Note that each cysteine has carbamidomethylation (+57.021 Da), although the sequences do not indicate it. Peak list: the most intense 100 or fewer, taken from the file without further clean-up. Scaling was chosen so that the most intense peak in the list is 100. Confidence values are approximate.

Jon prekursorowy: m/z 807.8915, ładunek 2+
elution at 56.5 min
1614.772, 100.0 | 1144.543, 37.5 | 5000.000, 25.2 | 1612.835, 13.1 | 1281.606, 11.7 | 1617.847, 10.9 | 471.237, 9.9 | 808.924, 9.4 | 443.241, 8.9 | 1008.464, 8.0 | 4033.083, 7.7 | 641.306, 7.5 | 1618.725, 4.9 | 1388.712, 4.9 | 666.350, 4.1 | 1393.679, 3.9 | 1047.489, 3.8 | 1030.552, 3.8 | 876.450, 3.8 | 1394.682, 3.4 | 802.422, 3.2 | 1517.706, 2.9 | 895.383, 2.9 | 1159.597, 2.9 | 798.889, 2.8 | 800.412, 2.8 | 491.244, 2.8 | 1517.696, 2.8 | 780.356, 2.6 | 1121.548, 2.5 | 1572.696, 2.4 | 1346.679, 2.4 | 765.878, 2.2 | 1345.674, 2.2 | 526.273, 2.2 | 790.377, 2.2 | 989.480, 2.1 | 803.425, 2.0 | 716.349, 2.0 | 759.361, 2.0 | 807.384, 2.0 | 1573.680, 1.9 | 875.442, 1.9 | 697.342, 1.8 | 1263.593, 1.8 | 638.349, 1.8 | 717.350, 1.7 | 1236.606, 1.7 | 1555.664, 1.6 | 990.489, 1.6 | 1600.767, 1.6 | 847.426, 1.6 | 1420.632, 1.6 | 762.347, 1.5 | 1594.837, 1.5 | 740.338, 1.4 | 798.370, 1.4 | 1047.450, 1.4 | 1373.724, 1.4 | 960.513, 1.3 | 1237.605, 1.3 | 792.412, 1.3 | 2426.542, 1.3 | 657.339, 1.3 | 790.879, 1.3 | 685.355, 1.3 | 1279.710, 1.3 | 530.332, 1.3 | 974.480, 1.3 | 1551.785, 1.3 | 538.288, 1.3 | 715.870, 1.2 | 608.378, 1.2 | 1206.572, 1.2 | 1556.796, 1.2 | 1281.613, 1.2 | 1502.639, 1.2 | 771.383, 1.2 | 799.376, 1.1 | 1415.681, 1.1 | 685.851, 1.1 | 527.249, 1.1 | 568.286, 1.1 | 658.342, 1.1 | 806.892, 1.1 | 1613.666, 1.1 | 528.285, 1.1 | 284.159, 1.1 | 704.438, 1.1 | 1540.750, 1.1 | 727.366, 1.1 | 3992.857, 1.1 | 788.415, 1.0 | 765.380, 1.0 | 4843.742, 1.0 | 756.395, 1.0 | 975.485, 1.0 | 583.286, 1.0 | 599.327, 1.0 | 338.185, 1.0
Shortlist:
  GYLHPGDLNYFYR (0.90)
PTMs: none
Molecular formula: C77H103N19O20
Calculated mass: 1613.7627 Da
Precursor error: +3.6 ppm
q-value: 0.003
Observed mass: 1613.768 Da
Order not fixed by the main ion series: G1-L3, G6-D7, L8-F11, Y12-R13
Peaks accounted for: y2 (338.185), y6 (875.442), y8 (1047.489), y9 (1144.543), y10 (1281.606), y10++ (641.306), b4 (471.237), b5 (568.286), b7 (740.338), y10-H2O (1263.593), a4 (443.241), parent-H2O++ (798.889), parent (1614.772)

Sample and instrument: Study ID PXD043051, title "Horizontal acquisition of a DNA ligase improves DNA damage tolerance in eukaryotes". Sample source (organism): Adineta vaga. The sample was digested using trypsin. Instrument used: timsTOF Pro.